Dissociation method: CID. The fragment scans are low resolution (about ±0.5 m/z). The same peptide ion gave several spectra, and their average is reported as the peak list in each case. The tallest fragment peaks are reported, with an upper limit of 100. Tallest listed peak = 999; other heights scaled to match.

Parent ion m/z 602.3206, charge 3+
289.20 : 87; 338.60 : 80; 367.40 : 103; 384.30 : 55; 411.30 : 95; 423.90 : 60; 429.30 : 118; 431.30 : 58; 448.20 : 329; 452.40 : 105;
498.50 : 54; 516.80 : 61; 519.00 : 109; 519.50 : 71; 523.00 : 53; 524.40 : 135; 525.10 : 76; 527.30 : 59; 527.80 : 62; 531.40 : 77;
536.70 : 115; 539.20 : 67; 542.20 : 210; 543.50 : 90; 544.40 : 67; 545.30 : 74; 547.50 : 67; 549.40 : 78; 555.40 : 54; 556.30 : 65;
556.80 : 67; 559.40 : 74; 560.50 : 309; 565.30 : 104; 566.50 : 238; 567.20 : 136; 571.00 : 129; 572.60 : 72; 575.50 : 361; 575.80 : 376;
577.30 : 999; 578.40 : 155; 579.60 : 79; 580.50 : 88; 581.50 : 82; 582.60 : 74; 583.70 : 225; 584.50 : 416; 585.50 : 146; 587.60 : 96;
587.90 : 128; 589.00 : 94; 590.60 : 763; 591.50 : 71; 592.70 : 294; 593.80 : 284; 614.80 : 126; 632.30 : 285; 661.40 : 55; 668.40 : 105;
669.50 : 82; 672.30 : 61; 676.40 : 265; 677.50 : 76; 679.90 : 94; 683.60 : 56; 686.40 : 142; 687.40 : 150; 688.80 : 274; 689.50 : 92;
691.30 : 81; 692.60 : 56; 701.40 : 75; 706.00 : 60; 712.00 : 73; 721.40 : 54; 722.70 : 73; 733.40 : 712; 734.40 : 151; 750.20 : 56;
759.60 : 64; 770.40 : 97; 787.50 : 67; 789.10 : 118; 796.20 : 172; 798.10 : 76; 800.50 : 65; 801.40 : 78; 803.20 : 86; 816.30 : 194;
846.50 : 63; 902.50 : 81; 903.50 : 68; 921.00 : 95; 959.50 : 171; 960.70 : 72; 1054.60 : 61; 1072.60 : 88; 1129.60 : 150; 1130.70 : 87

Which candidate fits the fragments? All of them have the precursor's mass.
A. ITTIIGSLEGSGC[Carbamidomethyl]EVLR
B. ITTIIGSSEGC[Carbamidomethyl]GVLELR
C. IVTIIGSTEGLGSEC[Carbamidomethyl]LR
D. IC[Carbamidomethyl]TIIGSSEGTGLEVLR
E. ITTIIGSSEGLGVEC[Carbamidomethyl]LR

Choose E, ITTIIGSSEGLGVEC[Carbamidomethyl]LR. Matched ions (b and y): 15 for A, 14 for B, 6 for C, 4 for D and 23 for E.

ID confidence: almost certain
Ion assignments:
289.20 → y4²⁺
367.40 → y6²⁺
411.30 → b4-H2O
429.30 → b4
448.20 → y3
452.40 → y8²⁺
516.80 → y9²⁺
536.70 → b11²⁺
560.50 → y10²⁺
565.30 → b12²⁺
577.30 → y4
578.40 → y4 M+1
614.80 → b13²⁺
632.30 → y12²⁺
668.40 → b7-H2O
676.40 → y5
677.50 → y5 M+1
686.40 → b7
688.80 → y13²⁺
733.40 → y6
734.40 → y6 M+1
796.20 → y15²⁺
902.50 → b9
959.50 → b10
1054.60 → b11-H2O
1072.60 → b11
1129.60 → b12
1130.70 → b12 M+1